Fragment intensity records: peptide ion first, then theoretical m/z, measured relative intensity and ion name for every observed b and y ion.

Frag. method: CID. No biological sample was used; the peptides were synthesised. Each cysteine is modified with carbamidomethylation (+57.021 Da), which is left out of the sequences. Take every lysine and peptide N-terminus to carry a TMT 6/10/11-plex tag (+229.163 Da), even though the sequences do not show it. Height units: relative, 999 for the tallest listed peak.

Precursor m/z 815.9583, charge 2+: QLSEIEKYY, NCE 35
pico m/z 358.229, int. 220 b1
pico m/z 471.313, int. 110 b2
pico m/z 472.768, int. 40 y5²⁺
pico m/z 558.345, int. 70 b3
pico m/z 643.890, int. 490 b7²⁺
pico m/z 687.387, int. 190 b4
pico m/z 702.402, int. 210 y3
pico m/z 725.421, int. 999 b8²⁺
pico m/z 800.472, int. 120 b5
pico m/z 831.445, int. 120 y4
pico m/z 929.514, int. 160 b6
pico m/z 944.529, int. 150 y5
pico m/z 1073.572, int. 60 y6
pico m/z 1160.604, int. 190 y7
pico m/z 1273.688, int. 170 y8

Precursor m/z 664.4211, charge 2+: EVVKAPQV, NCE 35
pico m/z 246.145, int. 10 y2
pico m/z 343.198, int. 140 y3
pico m/z 359.213, int. 340 b1
pico m/z 386.250, int. 10 y5²⁺
pico m/z 414.235, int. 30 y4
pico m/z 435.784, int. 10 y6²⁺
pico m/z 458.281, int. 999 b2
pico m/z 485.318, int. 20 y7²⁺
pico m/z 493.326, int. 979 b5²⁺
pico m/z 541.852, int. 130 b6²⁺
pico m/z 557.350, int. 260 b3
pico m/z 605.882, int. 709 b7²⁺
pico m/z 771.493, int. 320 y5
pico m/z 870.561, int. 290 y6
pico m/z 914.608, int. 210 b4
pico m/z 969.629, int. 270 y7
pico m/z 985.645, int. 370 b5

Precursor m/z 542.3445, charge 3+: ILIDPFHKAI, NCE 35
pico m/z 343.254, int. 10 b1
pico m/z 349.232, int. 170 y4²⁺
pico m/z 422.766, int. 20 y5²⁺
pico m/z 456.338, int. 20 b2
pico m/z 471.292, int. 999 y6²⁺
pico m/z 560.397, int. 100 y3
pico m/z 569.422, int. 20 b3
pico m/z 684.449, int. 699 b4
pico m/z 697.456, int. 60 y4
pico m/z 928.570, int. 60 b6

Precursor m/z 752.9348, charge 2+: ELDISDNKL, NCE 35
pico m/z 359.213, int. 180 b1
pico m/z 359.718, int. 20 y4²⁺
pico m/z 472.297, int. 170 b2
pico m/z 489.360, int. 90 y2
pico m/z 587.324, int. 999 b3
pico m/z 603.403, int. 839 y3
pico m/z 687.387, int. 490 b8²⁺
pico m/z 700.408, int. 190 b4
pico m/z 718.430, int. 70 y4
pico m/z 787.440, int. 90 b5
pico m/z 805.462, int. 320 y5
pico m/z 902.467, int. 749 b6
pico m/z 918.546, int. 719 y6
pico m/z 1016.510, int. 80 b7
pico m/z 1033.573, int. 200 y7
pico m/z 1146.657, int. 210 y8

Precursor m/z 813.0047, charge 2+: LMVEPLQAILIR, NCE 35
pico m/z 288.203, int. 10 y2
pico m/z 343.254, int. 360 b1
pico m/z 401.287, int. 40 y3
pico m/z 474.295, int. 470 b2
pico m/z 514.371, int. 40 y4
pico m/z 573.363, int. 420 b3
pico m/z 585.408, int. 50 y5
pico m/z 702.406, int. 999 b4
pico m/z 713.467, int. 50 y6
pico m/z 799.459, int. 10 b5
pico m/z 826.551, int. 20 y7
pico m/z 912.543, int. 90 b6
pico m/z 923.604, int. 999 y8
pico m/z 1040.601, int. 90 b7
pico m/z 1052.646, int. 549 y9
pico m/z 1111.638, int. 160 b8
pico m/z 1151.715, int. 460 y10
pico m/z 1224.722, int. 100 b9
pico m/z 1282.755, int. 639 y11
pico m/z 1337.806, int. 110 b10
pico m/z 1450.891, int. 110 b11

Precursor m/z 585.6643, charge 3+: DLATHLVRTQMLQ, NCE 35
pico m/z 260.160, int. 20 y2
pico m/z 345.197, int. 20 b1
pico m/z 384.216, int. 110 b5²⁺
pico m/z 440.758, int. 80 b6²⁺
pico m/z 490.292, int. 50 b7²⁺
pico m/z 529.318, int. 20 b3
pico m/z 563.313, int. 40 y9²⁺
pico m/z 568.343, int. 50 b8²⁺
pico m/z 613.837, int. 10 y10²⁺
pico m/z 618.867, int. 20 b9²⁺
pico m/z 620.307, int. 10 y5
pico m/z 630.366, int. 50 b4
pico m/z 682.896, int. 180 b10²⁺
pico m/z 705.898, int. 20 y12²⁺
pico m/z 748.416, int. 509 b11²⁺
pico m/z 767.425, int. 10 b5
pico m/z 776.408, int. 40 y6
pico m/z 804.958, int. 999 b12²⁺
pico m/z 875.477, int. 90 y7
pico m/z 988.561, int. 40 y8

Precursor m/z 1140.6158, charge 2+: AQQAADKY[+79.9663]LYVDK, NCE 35
pico m/z 376.276, int. 440 y1
pico m/z 429.266, int. 80 b2
pico m/z 491.303, int. 130 y2
pico m/z 557.324, int. 150 b3
pico m/z 586.345, int. 10 b7²⁺
pico m/z 590.371, int. 90 y3
pico m/z 628.362, int. 140 b4
pico m/z 699.399, int. 130 b5
pico m/z 707.860, int. 10 b8²⁺
pico m/z 733.907, int. 100 y7²⁺
pico m/z 753.434, int. 140 y4
pico m/z 764.402, int. 40 b9²⁺
pico m/z 791.420, int. 20 y8²⁺
pico m/z 814.426, int. 999 b6
pico m/z 826.939, int. 20 y9²⁺
pico m/z 845.934, int. 80 b10²⁺
pico m/z 862.457, int. 50 y10²⁺
pico m/z 866.518, int. 110 y5
pico m/z 895.468, int. 60 b11²⁺
pico m/z 952.982, int. 280 b12²⁺
pico m/z 1109.548, int. 140 y6
pico m/z 1171.684, int. 90 b7
pico m/z 1414.713, int. 60 b8
pico m/z 1466.806, int. 529 y7
pico m/z 1527.797, int. 100 b9
pico m/z 1581.833, int. 80 y8
pico m/z 1652.870, int. 70 y9
pico m/z 1690.861, int. 100 b10
pico m/z 1723.907, int. 60 y10
pico m/z 1789.929, int. 140 b11
pico m/z 1904.956, int. 509 b12

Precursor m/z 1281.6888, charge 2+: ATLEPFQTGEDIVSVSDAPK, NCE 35
pico m/z 376.276, int. 200 y1
pico m/z 402.255, int. 110 b2
pico m/z 473.328, int. 509 y2
pico m/z 515.339, int. 180 b3
pico m/z 544.366, int. 999 y3
pico m/z 644.382, int. 939 b4
pico m/z 659.393, int. 80 y4
pico m/z 741.434, int. 50 b5
pico m/z 746.425, int. 330 y5
pico m/z 845.493, int. 150 y6
pico m/z 888.503, int. 160 b6
pico m/z 932.525, int. 589 y7
pico m/z 960.002, int. 30 y16²⁺
pico m/z 1016.561, int. 290 b7
pico m/z 1031.593, int. 250 y8
pico m/z 1117.609, int. 160 b8
pico m/z 1131.589, int. 10 y19²⁺
pico m/z 1144.677, int. 440 y9
pico m/z 1174.631, int. 80 b9
pico m/z 1259.704, int. 230 y10
pico m/z 1303.673, int. 130 b10
pico m/z 1388.747, int. 40 y11
pico m/z 1418.700, int. 519 b11
pico m/z 1445.769, int. 230 y12
pico m/z 1531.784, int. 230 b12
pico m/z 1546.816, int. 210 y13
pico m/z 1630.853, int. 410 b13
pico m/z 1674.875, int. 40 y14
pico m/z 1717.885, int. 100 b14
pico m/z 1816.953, int. 80 b15
pico m/z 1821.943, int. 20 y15
pico m/z 1903.985, int. 40 b16
pico m/z 1918.996, int. 569 y16

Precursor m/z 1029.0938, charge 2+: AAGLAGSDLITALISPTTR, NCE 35
pico m/z 301.207, int. 130 b1
pico m/z 372.244, int. 180 b2
pico m/z 377.214, int. 30 y3
pico m/z 429.266, int. 400 b3
pico m/z 474.267, int. 250 y4
pico m/z 542.350, int. 559 b4
pico m/z 561.299, int. 460 y5
pico m/z 613.387, int. 440 b5
pico m/z 670.409, int. 140 b6
pico m/z 674.383, int. 220 y6
pico m/z 757.441, int. 140 b7
pico m/z 758.422, int. 30 y15²⁺
pico m/z 787.467, int. 280 y7
pico m/z 814.965, int. 10 y16²⁺
pico m/z 858.504, int. 270 y8
pico m/z 872.468, int. 999 b8
pico m/z 878.994, int. 20 y18²⁺
pico m/z 959.552, int. 500 y9
pico m/z 985.552, int. 350 b9
pico m/z 1072.636, int. 250 y10
pico m/z 1098.636, int. 400 b10
pico m/z 1185.720, int. 919 y11
pico m/z 1199.683, int. 170 b11
pico m/z 1270.720, int. 280 b12
pico m/z 1300.747, int. 260 y12
pico m/z 1383.804, int. 310 b13
pico m/z 1387.779, int. 210 y13
pico m/z 1444.801, int. 759 y14
pico m/z 1496.889, int. 360 b14
pico m/z 1515.838, int. 609 y15
pico m/z 1583.921, int. 220 b15
pico m/z 1628.922, int. 160 y16
pico m/z 1685.943, int. 320 y17
pico m/z 1756.980, int. 380 y18
pico m/z 1782.021, int. 10 b17
pico m/z 1883.069, int. 80 b18